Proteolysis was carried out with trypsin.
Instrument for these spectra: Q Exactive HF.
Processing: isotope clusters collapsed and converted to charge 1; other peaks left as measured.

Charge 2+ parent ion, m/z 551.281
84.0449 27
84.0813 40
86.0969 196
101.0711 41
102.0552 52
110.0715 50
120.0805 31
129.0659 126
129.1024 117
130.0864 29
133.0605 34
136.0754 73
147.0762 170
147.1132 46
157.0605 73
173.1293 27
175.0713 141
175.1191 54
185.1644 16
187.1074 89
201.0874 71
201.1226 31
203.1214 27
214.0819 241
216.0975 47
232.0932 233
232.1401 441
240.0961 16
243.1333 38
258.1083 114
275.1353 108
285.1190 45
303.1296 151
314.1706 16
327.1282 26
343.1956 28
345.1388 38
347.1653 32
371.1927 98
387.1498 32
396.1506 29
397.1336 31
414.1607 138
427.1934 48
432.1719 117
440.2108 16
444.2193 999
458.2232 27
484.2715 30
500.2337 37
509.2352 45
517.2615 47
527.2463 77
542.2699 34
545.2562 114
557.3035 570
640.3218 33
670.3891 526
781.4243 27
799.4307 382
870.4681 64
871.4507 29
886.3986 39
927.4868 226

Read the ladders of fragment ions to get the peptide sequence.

At charge 2+, a precursor m/z of 551.281 gives a neutral mass of 1100.547 Da.

y series, C-terminal end first, starting from the mass of water plus a proton (19.018):
y1 175.1191: +156.1013 = R
y2 232.1401: +57.0210 = G
y3 347.1653: +115.0252 = D
y4 444.2193: +97.0540 = P
y5 557.3035: +113.0842 = L/I
y6 670.3891: +113.0856 = L/I
y7 799.4307: +129.0416 = E
y8 870.4681: +71.0374 = A
y9 927.4868: +57.0187 = G
Last y -> MH+ (whole peptide): 174.07 = tentatively S + S

Starting from a proton (1.007), the b series reads from the N-terminus:
b2 175.0713: +174.0640 = tentatively S + S
b3 232.0932: +57.0219 = G
b4 303.1296: +71.0364 = A
b5 432.1719: +129.0423 = E
b6 545.2562: +113.0843 = L/I

That gives (174.0640 Da)GAELLPDGR; these steps do not settle the rest. L = Leu or Ile.

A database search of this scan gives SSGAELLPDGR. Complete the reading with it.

174.0640 = SS (calculated 174.064)
The whole peptide comes to 1100.546 Da, against 1100.547 measured.

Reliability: firm
Fragment annotation: 444.2193 y4; 557.3035 y5; 670.3891 y6; 232.1401 y2; 799.4307 y7; 214.0819 b3-H2O; 232.0932 b3; 927.4868 y9; 86.0969 imm. L/I; 147.0762 a2; 303.1296 b4; 175.0713 b2; 414.1607 b5-H2O; 129.0659 int. GA; 432.1719 b5; 258.1083 int. GAE; 545.2562 b6; 275.1353 a4; 371.1927 int. GAEL; 527.2463 b6-H2O; 157.0605 b2-H2O; 201.0874 int. AE; 870.4681 y8; 175.1191 y1; 102.0552 imm. E; 427.1934 y4-NH3; 216.0975 int. SGA; 517.2615 a6; 285.1190 b4-H2O; 101.0711 int. GA-CO; 345.1388 int. SGAE; 243.1333 int. EL; 542.2699 precursor-H2O^2+; 347.1653 y3; 781.4243 y7-H2O; 84.0449 imm. E-H2O; 240.0961 int. GAE-H2O; 314.1706 int. AEL